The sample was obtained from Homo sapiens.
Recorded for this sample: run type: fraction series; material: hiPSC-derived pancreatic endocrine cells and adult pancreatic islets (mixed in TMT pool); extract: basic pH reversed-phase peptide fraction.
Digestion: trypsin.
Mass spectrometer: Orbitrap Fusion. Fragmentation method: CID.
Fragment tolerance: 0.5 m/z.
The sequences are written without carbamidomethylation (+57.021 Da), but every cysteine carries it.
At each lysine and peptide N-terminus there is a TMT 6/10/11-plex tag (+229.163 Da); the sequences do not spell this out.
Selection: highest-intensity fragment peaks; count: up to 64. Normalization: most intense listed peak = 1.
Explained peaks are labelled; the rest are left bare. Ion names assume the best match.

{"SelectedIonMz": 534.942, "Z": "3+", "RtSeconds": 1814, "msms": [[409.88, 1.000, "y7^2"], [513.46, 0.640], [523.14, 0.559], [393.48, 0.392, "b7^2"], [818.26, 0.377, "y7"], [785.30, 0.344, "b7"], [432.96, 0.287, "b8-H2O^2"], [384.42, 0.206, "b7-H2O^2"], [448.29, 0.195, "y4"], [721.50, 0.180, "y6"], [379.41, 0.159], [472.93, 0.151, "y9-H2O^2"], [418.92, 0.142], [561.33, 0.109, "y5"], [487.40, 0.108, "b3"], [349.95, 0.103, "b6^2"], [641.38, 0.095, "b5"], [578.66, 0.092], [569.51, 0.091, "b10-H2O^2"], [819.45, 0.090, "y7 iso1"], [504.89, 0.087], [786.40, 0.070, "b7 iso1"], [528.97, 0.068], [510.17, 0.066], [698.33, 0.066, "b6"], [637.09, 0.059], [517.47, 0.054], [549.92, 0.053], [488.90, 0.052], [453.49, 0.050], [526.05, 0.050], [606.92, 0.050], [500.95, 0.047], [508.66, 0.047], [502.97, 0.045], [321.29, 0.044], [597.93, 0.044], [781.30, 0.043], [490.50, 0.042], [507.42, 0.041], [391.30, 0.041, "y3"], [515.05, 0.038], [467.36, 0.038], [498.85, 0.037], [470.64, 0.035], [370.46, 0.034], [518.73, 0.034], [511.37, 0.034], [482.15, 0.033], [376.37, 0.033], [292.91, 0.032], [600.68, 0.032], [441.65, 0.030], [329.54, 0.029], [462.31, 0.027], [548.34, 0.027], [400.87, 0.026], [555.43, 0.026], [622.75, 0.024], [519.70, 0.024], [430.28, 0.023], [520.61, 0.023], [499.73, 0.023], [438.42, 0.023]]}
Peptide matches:
1. VTGPGGSPCLGSER (confidence 99%)
Mods: only the fixed ones | Formula: C63[13C]4H112N19[15N]O23S | Matched intensity: 55% | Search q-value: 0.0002 | Protein: Protein lin-28 homolog B (LIN28B, Q6ZN17) | Species: Homo sapiens | Observed mass: 1601.804 Da | Order taken from the database: V1-G3, P4-G5, S12-R14